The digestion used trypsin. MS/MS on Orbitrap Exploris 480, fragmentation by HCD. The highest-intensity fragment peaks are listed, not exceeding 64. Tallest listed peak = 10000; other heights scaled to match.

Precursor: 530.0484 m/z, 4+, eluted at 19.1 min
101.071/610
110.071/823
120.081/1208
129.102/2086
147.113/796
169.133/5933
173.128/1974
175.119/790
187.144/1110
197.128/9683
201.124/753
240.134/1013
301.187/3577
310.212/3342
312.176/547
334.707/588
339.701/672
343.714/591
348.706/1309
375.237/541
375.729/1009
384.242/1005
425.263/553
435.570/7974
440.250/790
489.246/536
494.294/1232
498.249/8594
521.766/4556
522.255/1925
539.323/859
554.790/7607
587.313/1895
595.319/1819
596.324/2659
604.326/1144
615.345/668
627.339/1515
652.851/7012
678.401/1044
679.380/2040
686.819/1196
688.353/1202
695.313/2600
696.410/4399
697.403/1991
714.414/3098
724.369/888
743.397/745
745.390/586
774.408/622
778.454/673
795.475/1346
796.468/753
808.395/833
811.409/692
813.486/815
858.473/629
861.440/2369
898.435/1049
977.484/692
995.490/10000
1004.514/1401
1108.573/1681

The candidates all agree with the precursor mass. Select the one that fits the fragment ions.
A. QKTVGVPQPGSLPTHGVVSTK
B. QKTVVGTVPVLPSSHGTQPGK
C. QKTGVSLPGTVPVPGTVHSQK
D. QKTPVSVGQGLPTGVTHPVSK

QKTVVGTVPVLPSSHGTQPGK (B). Matches among the b and y ions: 1 for A, 16 for B, 2 for C and 1 for D.

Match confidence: very high, 99%
Peak labels: 101.071 is a1, 110.071 is imm. H, 120.081 is b2-H2O^2, 129.102 is y1-H2O, 147.113 is y1, 169.133 is int. VP-CO, 173.128 is int. TV-CO, 197.128 is int. VP, 201.124 is int. TV, 240.134 is b2-NH3, 301.187 is y3, 310.212 is int. PVL, 348.706 is b7-H2O^2, 435.570 is y13^3, 440.250 is b4-NH3, 489.246 is y10-H2O^2, 494.294 is int. PVLPS, 498.249 is y10^2, 539.323 is b5-NH3, 554.790 is y11^2, 587.313 is y6, 595.319 is y12-H2O^2, 604.326 is y12^2, 652.851 is y13^2, 696.410 is b7-H2O, 697.403 is b14^2, 714.414 is b7, 724.369 is y7, 795.475 is b8-H2O, 811.409 is y8, 813.486 is b8, 898.435 is y9, 977.484 is y10-H2O, 995.490 is y10, 1108.573 is y11
Further peaks fit a co-eluting peptide: QASFAMIHR (2+, m/z 530.77): 175.119 is y1, 312.176 is y2, 425.263 is y3, 627.339 is y5, 774.408 is y6, 861.440 is y7